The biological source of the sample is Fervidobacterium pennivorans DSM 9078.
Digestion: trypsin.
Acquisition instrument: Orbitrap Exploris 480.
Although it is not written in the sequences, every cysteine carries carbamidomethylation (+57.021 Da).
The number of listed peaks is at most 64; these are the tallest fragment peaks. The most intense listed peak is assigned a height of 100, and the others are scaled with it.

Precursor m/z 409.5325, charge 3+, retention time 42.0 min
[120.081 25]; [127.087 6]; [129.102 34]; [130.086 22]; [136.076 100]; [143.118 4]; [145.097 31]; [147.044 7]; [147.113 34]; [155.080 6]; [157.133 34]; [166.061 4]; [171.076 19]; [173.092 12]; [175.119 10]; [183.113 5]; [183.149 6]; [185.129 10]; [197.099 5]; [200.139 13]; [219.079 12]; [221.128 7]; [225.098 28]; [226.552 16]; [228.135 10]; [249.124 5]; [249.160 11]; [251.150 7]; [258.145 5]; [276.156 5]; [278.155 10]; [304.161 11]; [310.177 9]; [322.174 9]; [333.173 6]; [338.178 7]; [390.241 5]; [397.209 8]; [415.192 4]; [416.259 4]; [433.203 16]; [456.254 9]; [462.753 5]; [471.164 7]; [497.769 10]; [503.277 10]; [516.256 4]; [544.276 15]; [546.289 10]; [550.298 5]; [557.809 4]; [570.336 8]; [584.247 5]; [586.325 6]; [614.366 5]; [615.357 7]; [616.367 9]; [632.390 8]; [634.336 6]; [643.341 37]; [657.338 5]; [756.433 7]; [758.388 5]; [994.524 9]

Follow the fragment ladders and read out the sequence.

The precursor sits at m/z 409.5325 with charge 3+, so the neutral mass is 1225.576 Da.

y series, reading in from the C-terminus, initial value water plus a proton (19.018):
y1 175.119: +156.101 = R
y2 304.161: +129.042 = E
y3 433.203: +129.042 = E
y4 546.289: +113.086 = L/I
y5 643.341: +97.052 = P
y6 756.433: +113.092 = L/I
Whole peptide (MH+) minus the last y ion: 470.15 = a gap of unknown composition

b ladder, read from the N-terminal end, beginning with a proton (1.007):
b? 471.164: +470.157 = a gap of unknown composition
b? 584.247: +113.083 = L/I

Together the steps give (470.157 Da)LPLEER, with each open stretch written as its mass. L stands for leucine or isoleucine, which have the same mass.

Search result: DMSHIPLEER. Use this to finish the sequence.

470.157 = DMSH (calculated 470.158)
Calculated mass 1225.576 Da; observed 1225.576 Da.

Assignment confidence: 99%
Ion assignments:
y1: 175.119
a2: 219.079
y2: 304.161
y5 2+: 322.174
y3-H2O: 415.192
y3: 433.203
b4: 471.164
y4: 546.289
b5: 584.247
y5: 643.341
y6: 756.433